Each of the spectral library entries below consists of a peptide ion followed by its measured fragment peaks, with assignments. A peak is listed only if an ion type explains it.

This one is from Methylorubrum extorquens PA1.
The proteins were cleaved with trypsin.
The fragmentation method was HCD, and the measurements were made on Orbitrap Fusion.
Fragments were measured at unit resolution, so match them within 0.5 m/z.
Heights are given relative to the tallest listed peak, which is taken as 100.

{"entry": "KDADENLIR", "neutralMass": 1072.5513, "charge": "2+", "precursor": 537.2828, "masses": [175.11, 226.10, 315.14, 416.00, 515.42, 528.68, 644.47, 673.46, 759.48, 830.50, 831.51, 945.60, 946.65], "heights": [30.4, 23.3, 11.0, 13.0, 44.6, 59.9, 58.9, 11.9, 27.9, 53.1, 23.2, 100.0, 24.0], "label": ["y1", "b2-H2O", "b3", "y7 2+", "y4", "precursor-H2O 2+", "y5", "b6", "y6", "y7", "y7 13C", "y8", "y8 13C"]}
ID confidence: secure

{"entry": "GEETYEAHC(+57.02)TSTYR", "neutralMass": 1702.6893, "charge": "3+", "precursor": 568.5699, "masses": [136.09, 159.00, 175.16, 187.07, 316.15, 417.17, 462.71, 498.27, 526.22, 530.50, 627.35, 644.30, 685.63, 695.18, 759.45, 770.44, 787.55, 788.38, 924.49, 995.58], "heights": [20.3, 70.2, 15.0, 62.3, 8.2, 10.9, 57.3, 60.8, 25.9, 7.9, 38.2, 68.9, 7.8, 100.0, 96.6, 8.3, 36.8, 19.6, 20.1, 22.3], "label": ["immonium Y", "a2", "y1", "b2", "b3", "b4", "y7 2+", "y8 2+", "y4", "b9-H2O 2+", "y5", "y10 2+", "y11-H2O 2+", "y11 2+", "y12 2+", "y6-NH3", "y6", "y6 13C", "y7", "y8"]}
ID confidence: secure

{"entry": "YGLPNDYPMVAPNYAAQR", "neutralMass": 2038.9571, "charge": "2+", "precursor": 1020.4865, "masses": [175.12, 221.09, 374.30, 445.19, 545.31, 609.33, 642.47, 660.33, 795.35, 805.49, 819.42, 820.48, 823.34, 854.09, 890.51, 989.57, 1120.49, 1217.66, 1218.69, 1380.81, 1495.72], "heights": [5.5, 6.2, 11.1, 18.2, 5.7, 6.9, 12.0, 7.0, 7.9, 16.3, 52.8, 6.2, 6.5, 18.3, 48.3, 13.9, 11.9, 100.0, 34.0, 6.8, 6.0], "label": ["y1", "b2", "y3", "y4", "b5", "y11 2+", "b6-H2O", "b6", "a7", "b7-H2O or y14 2+", "y7", "y7 13C", "b7", "y15 2+", "y8", "y9", "y10", "y11", "y11 13C", "y12", "y13"]}
ID confidence: secure